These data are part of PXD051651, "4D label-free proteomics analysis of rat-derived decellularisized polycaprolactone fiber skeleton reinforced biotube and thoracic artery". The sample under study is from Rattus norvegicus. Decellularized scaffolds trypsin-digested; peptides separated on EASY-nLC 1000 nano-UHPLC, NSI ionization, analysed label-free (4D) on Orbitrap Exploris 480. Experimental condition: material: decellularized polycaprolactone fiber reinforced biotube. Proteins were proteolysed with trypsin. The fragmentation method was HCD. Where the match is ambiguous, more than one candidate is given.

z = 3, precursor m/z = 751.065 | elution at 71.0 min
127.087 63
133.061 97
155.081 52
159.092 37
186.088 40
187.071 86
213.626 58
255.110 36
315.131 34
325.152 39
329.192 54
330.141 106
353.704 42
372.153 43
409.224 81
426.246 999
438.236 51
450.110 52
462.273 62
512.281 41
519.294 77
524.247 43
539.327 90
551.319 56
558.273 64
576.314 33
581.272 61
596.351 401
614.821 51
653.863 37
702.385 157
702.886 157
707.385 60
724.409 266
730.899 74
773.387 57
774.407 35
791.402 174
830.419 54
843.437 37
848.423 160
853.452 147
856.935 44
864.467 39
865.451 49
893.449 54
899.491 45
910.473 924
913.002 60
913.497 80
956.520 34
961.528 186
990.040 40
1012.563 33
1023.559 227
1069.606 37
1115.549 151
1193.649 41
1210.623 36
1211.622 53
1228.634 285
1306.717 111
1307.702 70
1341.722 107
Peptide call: GSQGPPGPIGPP[Oxidation]GLIGEQGIPGPR (strong)
Modified residues: oxidation on P12
Elemental formula: C99H159N29O31
Calculated mass: 2250.1757 Da
Matched intensity: 89%
Bond coverage: 18 of 23
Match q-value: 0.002
Observed mass: 2250.173 Da
Order taken from the database: G1-Q3, P8-I9, G22-R24
Peak assignments:
* 127.087 = int GP-CO
* 155.081 = int GP
* 186.088 = int QG
* 187.071 = int GE
* 213.626 = y4++
* 255.110 = b3-H2O
* 315.131 = int GEQ
* 325.152 = int GPP[Oxidation]G
* 329.192 = y3
* 330.141 = b4
* 372.153 = int GEQG
* 409.224 = y4-NH3
* 426.246 = y4
* 462.273 = int PPGPI
* 512.281 = y10++
* 519.294 = int PPGPIG
* 524.247 = b6
* 539.327 = y5
* 551.319 = int PP[Oxidation]GLIG
* 581.272 = b7
* 596.351 = y6
* 653.863 = y13++
* 702.385 = y14++
* 702.886 = y14++ isotope
* 707.385 = y7-NH3
* 724.409 = y7
* 730.899 = y15++
* 773.387 = b9-H2O
* 791.402 = b9
* 830.419 = b10-H2O
* 848.423 = b10
* 853.452 = y8
* 864.467 = y18++
* 893.449 = y9-NH3
* 910.473 = y9
* 913.002 = y19++
* 913.497 = y19++ isotope
* 961.528 = y20++
* 990.040 = y21++
* 1023.559 = y10
* 1115.549 = b13
* 1193.649 = y12
* 1210.623 = b14-H2O
* 1211.622 = b14-H2O isotope
* 1228.634 = b14
* 1306.717 = y13
* 1341.722 = b15